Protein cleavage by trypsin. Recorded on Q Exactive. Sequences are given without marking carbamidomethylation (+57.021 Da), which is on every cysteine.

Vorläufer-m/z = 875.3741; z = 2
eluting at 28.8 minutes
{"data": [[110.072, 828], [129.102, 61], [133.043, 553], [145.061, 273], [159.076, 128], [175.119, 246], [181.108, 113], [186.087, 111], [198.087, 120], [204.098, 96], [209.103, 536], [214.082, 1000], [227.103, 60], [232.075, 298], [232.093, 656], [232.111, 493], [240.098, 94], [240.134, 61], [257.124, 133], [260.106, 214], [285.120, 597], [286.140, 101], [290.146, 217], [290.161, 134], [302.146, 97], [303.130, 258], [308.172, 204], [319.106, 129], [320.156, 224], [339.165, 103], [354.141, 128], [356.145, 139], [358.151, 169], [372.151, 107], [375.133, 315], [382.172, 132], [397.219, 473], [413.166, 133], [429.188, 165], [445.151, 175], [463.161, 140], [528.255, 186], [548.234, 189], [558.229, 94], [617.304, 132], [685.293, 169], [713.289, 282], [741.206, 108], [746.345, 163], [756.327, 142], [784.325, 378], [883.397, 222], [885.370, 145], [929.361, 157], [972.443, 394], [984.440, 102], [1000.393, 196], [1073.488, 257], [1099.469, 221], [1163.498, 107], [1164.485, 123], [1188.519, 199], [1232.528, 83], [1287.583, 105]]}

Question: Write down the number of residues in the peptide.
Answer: Length: 17 residues.

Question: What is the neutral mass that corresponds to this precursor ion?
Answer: 1748.734 Da, i.e. (m/z − 1.00728) × 2.

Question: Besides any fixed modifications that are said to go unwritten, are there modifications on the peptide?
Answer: No, none.

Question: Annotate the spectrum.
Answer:
- y4, 397.219
- y6, 617.304
- y7, 746.345
- y9, 972.443
- y10, 1073.488
- y11, 1188.519
- y12, 1287.583
- b2, 145.061
- b3, 232.093
- b4, 303.130
- b5, 463.161
- b3-H2O, 214.082
- b4-H2O, 285.120
- b5-H2O, 445.151
- a3, 204.098
- int. SA, 159.076
- int. HA-CO, 181.108
- int. HA, 209.103
- int. PE, 227.103
- int. AC, 232.075
- int. CV-CO, 232.111
- int. CV, 260.106
- int. HAV, 308.172
- int. SAC, 319.106
- int. PEE, 356.145
- int. GYH, 358.151
- int. CVD, 375.133
- int. PEEG, 413.166
- int. GYHA, 429.188
- int. PEEGYH, 713.289
- H immonium, 110.072
- C(cam) immonium, 133.043

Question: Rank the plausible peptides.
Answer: SGSACVDTPEEGYHAVA (confident, 99%)

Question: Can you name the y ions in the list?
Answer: y4, y6, y7, y9, y10, y11 and y12.